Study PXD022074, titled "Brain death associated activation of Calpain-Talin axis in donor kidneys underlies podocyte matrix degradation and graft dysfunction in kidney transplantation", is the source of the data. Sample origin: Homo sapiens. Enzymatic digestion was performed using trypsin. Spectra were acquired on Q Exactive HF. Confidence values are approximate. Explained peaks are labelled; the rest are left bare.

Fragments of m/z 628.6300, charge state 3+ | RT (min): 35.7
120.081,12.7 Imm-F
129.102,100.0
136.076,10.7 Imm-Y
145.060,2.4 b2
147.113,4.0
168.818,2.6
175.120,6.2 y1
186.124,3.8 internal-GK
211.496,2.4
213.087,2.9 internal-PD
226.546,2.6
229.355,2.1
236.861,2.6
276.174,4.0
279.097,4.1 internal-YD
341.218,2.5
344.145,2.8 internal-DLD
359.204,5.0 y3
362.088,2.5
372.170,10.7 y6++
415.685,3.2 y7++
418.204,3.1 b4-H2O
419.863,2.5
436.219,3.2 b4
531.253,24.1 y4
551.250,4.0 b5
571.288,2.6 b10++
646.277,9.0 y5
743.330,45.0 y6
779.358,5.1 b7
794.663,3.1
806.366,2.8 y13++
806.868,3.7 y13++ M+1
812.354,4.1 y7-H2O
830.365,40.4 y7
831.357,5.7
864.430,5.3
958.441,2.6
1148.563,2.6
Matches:
1) SGKYDLDFKSPDD[+57.0215]PSR | 0.75
2) other | 0.25
Neutral mass: 1882.868 Da